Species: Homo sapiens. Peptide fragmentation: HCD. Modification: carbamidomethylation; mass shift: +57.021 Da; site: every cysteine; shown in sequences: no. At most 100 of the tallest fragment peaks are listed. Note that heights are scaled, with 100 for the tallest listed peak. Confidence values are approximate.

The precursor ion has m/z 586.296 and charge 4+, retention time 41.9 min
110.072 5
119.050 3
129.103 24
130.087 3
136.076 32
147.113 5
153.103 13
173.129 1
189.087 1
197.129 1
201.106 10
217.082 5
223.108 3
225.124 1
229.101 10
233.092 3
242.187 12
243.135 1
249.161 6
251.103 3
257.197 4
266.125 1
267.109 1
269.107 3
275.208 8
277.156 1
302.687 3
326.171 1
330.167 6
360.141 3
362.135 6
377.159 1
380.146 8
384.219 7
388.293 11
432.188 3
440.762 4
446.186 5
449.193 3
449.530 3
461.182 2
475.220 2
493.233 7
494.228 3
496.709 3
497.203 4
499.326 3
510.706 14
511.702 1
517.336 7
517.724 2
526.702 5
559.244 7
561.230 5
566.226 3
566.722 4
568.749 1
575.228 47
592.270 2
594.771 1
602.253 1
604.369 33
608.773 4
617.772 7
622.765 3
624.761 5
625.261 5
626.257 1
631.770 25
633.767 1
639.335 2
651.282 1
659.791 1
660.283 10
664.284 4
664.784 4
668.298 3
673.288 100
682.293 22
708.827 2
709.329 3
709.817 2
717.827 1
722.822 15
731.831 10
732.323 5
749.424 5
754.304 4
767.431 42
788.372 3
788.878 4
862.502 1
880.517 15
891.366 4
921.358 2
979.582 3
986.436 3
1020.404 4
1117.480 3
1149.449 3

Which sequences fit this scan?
{"PMMHQEHEELTVLYSELKK": "99%"}

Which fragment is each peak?
147.113 y1, 275.208 y2, 388.293 y3, 517.336 y4, 604.369 y5, 302.687 y5^2, 767.431 y6, 384.219 y6^2, 880.517 y7, 440.762 y7^2, 979.582 y8, 229.101 b2, 360.141 b3, 497.203 b4, 625.261 b5, 754.304 b6, 891.366 b7, 446.186 b7^2, 1020.404 b8, 510.706 b8^2, 1149.449 b9, 575.228 b9^2, 631.770 b10^2, 682.293 b11^2, 731.831 b12^2, 788.372 b13^2, 129.103 y1-H2O, 130.087 y1-NH3, 257.197 y2-H2O, 499.326 y4-H2O, 749.424 y6-H2O, 862.502 y7-H2O, 566.226 b9-H2O^2, 622.765 b10-H2O^2, 673.288 b11-H2O^2, 722.822 b12-H2O^2, 201.106 a2, 189.087 int. SE-CO, 217.082 int. SE, 223.108 int. YS-CO, 225.124 int. EL-H2O, 233.092 int. YS-H2O, 242.187 int. LK, 243.135 int. EL, 249.161 int. LY-CO, 251.103 int. YS, 266.125 int. HQ, 267.109 int. EH, 269.107 int. MH, 277.156 int. LY, 330.167 int. SEL, 362.135 int. YSE-H2O, 380.146 int. YSE, 493.233 int. LYSE, 110.072 imm. H, 136.076 imm. Y, 788.878 b13^2 M+1